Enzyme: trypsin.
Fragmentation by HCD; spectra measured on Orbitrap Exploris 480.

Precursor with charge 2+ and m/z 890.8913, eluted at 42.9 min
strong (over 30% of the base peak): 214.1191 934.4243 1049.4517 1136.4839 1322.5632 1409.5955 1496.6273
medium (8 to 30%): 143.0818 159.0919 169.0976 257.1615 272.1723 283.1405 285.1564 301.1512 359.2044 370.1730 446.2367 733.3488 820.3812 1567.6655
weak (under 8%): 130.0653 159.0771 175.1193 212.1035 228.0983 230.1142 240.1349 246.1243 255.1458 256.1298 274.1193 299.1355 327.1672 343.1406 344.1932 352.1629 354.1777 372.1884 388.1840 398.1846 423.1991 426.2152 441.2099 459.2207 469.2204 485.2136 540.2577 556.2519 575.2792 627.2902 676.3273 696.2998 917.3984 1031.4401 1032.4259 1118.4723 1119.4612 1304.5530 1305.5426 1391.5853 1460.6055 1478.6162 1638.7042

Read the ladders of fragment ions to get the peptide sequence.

Precursor at m/z 890.8913 and 2+, hence neutral mass 1779.768 Da.

From a start of water plus a proton (19.018), the y ions read from the C-terminal end:
y1 175.1193: +156.1015 = R
y2 272.1723: +97.0530 = P
y3 359.2044: +87.0321 = S
y4 446.2367: +87.0323 = S
y5 575.2792: +129.0425 = E
y6 676.3273: +101.0481 = T
y7 733.3488: +57.0215 = G
y8 820.3812: +87.0324 = S
y9 934.4243: +114.0431 = N
y10 1049.4517: +115.0274 = D
y11 1136.4839: +87.0322 = S
y12 1322.5632: +186.0793 = W
y13 1409.5955: +87.0323 = S
y14 1496.6273: +87.0318 = S
y15 1567.6655: +71.0382 = A
y16 1638.7042: +71.0387 = A
Remaining mass between the last y ion and MH+: 142.07 = perhaps A + A

b series, reading in from the N-terminus, initial value a proton (1.007):
b2 143.0818: +142.0745 = perhaps A + A
b3 214.1191: +71.0373 = A
b4 285.1564: +71.0373 = A
b5 372.1884: +87.0320 = S
b6 459.2207: +87.0323 = S

Sequence with mass gaps: [142.0745 Da]AASSWSDNSGTESSPR.

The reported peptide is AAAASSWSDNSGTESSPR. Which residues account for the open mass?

142.0745 Da is AA, whose residues add up to 142.074.
Whole peptide: calculated 1779.766 Da, measured 1779.768.

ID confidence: high, 99%
Fragment assignments: {"143.0818": "b2", "159.0771": "int(AS)", "159.0919": "Imm-W", "175.1193": "y1", "212.1035": "int(AAS-H2O)", "214.1191": "b3", "230.1142": "int(AAS)", "246.1243": "int(SW-CO)", "255.1458": "y2-NH3", "257.1615": "a4", "272.1723": "y2", "274.1193": "int(SW)", "285.1564": "b4", "301.1512": "int(AAAS)", "344.1932": "a5", "354.1777": "b5-H2O", "359.2044": "y3", "372.1884": "b5", "441.2099": "b6-H2O", "446.2367": "y4", "459.2207": "b6", "575.2792": "y5", "627.2902": "b7-H2O", "676.3273": "y6", "696.2998": "y13-H2O 2+", "733.3488": "y7", "820.3812": "y8", "917.3984": "y9-NH3", "934.4243": "y9", "1031.4401": "y10-H2O", "1032.4259": "y10-NH3", "1049.4517": "y10", "1118.4723": "y11-H2O", "1119.4612": "y11-NH3", "1136.4839": "y11", "1304.5530": "y12-H2O", "1305.5426": "y12-NH3", "1322.5632": "y12", "1391.5853": "y13-H2O", "1409.5955": "y13", "1478.6162": "y14-H2O", "1496.6273": "y14", "1567.6655": "y15", "1638.7042": "y16"}